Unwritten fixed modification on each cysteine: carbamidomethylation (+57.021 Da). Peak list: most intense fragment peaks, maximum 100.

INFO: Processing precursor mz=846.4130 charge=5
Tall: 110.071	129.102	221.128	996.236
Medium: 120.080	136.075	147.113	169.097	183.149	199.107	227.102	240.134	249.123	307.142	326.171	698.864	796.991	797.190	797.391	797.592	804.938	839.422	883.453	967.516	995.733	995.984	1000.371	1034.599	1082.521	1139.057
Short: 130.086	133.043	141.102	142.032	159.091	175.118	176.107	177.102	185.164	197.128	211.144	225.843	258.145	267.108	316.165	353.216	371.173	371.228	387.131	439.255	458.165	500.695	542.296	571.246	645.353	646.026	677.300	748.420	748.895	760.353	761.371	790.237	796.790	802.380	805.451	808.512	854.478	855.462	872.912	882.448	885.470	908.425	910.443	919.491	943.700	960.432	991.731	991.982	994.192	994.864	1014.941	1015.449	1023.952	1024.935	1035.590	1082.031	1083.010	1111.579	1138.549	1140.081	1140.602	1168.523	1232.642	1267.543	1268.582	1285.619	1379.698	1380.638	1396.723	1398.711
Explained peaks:
147.113  y1
542.296  y5
802.380  y7
1396.723  y12
698.864  y12++
804.938  y14++
854.478  y15++
967.516  y17++
645.353  y17+++
994.192  y27+++
796.790  y35^5
249.123  b2
129.102  y1-H2O
130.086  y1-NH3
258.145  y2-NH3
1379.698  y12-NH3
221.128  a2
326.171  PEV internal
371.173  PLC internal
439.255  PEVL internal
110.071  immonium H
120.080  immonium F
133.043  immonium C(cam)
796.991  y35^5 iso1
797.190  y35^5 iso2
797.391  y35^5 iso3
Interpretation: TFPLCFDDHDPAVIHENASQPEVLVPIRLDMEID[Dehydrated]GQK [less likely]

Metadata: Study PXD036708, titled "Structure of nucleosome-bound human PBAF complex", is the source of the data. In terms of species, the sample is from Homo sapiens. The sample: strain: Expi293F; material: purified recombinant PBAF complex bound to acetylated nucleosome; treatment: DSS cross-linking with ADP-BeF3. Proteins were cut into peptides with trypsin. Fragmentation was carried out by HCD, with Q Exactive as the instrument.